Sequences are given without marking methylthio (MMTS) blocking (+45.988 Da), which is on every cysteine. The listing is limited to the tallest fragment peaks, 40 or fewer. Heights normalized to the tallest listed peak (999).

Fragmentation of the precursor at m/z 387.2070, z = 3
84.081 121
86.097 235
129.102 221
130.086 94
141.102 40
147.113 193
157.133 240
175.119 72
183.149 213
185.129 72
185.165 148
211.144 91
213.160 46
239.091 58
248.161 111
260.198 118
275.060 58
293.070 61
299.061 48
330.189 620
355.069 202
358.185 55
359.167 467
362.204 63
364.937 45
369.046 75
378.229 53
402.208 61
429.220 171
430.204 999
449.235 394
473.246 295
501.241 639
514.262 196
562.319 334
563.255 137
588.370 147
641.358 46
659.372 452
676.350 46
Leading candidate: RSN(+0.98)AAPLSNTK (very high)
Modifications: deamidation on N3; Chemical formula: C47H82N16O18; Calculated monoisotopic mass: 1158.5993 Da; Intensity explained: 73%; Bond coverage: 8 of 10; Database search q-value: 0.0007; Order not shown by the fragments: R1-N3
Assigned peaks: b4 = 430.204 | b5 = 501.241 | y6++ = 330.189 | b3 = 359.167 | y6 = 659.372 | y4 = 449.235 | y5 = 562.319 | a5 = 473.246 | immonium L/I = 86.097 | y1-H2O = 129.102 | int PL-CO = 183.149 | y1 = 147.113 | immonium K-NH3 = 84.081 | y2 = 248.161 | y1-NH3 = 130.086 | int PL = 211.144 | y3 = 362.204 | a4 = 402.208 | y6-H2O = 641.358

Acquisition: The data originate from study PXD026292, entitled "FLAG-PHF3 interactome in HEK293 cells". The sample was obtained from Homo sapiens. Recorded for this sample: strain: HEK293T; material: cells (anti-FLAG immunoprecipitate); time: 48 h after transfection. Enzyme used for proteolysis: trypsin. Fragmentation by HCD; spectra measured on Q Exactive.